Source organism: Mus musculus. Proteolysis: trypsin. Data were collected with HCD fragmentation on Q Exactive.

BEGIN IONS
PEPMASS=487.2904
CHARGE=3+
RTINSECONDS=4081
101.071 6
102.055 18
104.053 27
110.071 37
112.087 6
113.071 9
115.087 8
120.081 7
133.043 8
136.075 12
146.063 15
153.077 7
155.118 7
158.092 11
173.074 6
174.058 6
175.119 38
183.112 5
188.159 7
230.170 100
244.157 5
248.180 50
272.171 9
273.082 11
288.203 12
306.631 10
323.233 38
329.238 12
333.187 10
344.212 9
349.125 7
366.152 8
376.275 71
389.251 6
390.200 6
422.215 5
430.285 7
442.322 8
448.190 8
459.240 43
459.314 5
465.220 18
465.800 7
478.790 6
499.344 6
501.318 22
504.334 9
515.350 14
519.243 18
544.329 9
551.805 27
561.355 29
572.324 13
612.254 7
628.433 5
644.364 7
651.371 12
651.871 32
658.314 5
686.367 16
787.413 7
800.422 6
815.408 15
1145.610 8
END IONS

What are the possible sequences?
[TMT6plex]-NDLNELRK[TMT6plex]
ID confidence: 0.98

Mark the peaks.
m/z 376.275: y1
m/z 323.233: y3++
m/z 501.318: y6++
m/z 344.212: b1
m/z 459.240: b2
m/z 572.324: b3
m/z 686.367: b4
m/z 815.408: b5
m/z 515.350: y2-NH3
m/z 628.433: y3-NH3
m/z 544.329: a3
m/z 787.413: a5
m/z 102.055: Imm-E
m/z 112.087: Imm-R-NH3
m/z 230.170: tag ion

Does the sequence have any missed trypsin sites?
The sequence shows 1: after R7.

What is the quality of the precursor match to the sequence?
Theoretical m/z = 487.2926, thus error = -4.5 ppm.